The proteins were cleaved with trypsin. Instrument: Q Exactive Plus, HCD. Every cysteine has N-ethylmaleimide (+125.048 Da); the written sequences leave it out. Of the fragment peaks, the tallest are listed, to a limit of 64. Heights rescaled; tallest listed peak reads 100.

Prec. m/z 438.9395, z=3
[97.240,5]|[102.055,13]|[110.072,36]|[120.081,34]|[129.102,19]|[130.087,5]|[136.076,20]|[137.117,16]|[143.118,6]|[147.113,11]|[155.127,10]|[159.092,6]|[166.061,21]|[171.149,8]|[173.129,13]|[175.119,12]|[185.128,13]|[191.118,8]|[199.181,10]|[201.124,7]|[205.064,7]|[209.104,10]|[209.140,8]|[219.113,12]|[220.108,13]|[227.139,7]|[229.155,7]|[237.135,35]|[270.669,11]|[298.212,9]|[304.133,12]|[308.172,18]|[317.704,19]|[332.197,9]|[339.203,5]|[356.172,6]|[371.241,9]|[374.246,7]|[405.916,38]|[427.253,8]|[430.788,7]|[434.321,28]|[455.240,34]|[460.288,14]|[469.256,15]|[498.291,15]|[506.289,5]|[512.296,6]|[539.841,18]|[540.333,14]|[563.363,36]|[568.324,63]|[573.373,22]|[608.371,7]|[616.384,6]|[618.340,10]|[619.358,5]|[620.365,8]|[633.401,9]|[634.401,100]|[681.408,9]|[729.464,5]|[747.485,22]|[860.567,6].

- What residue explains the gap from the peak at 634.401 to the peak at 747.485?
  Spacing 113.084 -> leucine or isoleucine (L/I), residue mass 113.084.

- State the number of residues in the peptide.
  Length: 11 residues.

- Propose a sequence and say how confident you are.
  1) VHAFIIAELR[Label:13C(6)15N(4)]K[Label:13C(6)15N(2)] (near certain)

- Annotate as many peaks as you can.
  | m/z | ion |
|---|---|
| 102.055 | immonium E |
| 110.072 | immonium H |
| 120.081 | immonium F |
| 137.117 | y1-H2O |
| 155.127 | y1 |
| 185.128 | int. IA |
| 191.118 | int. AF-CO |
| 209.104 | int. HA |
| 209.140 | a2 |
| 219.113 | int. AF |
| 237.135 | b2 |
| 298.212 | int. IIA |
| 308.172 | b3 |
| 317.704 | y5²⁺ |
| 332.197 | int. AFI |
| 356.172 | int. HAF |
| 374.246 | y6²⁺ |
| 405.916 | y10³⁺ |
| 427.253 | int. IIAE |
| 430.788 | y7²⁺ |
| 434.321 | y3 |
| 455.240 | b4 |
| 469.256 | int. HAFI |
| 539.841 | y9²⁺ |
| 540.333 | a5 |
| 563.363 | y4 |
| 568.324 | b5 |
| 608.371 | y10²⁺ |
| 616.384 | y5-H2O |
| 634.401 | y5 |
| 681.408 | b6 |
| 747.485 | y6 |
| 860.567 | y7 |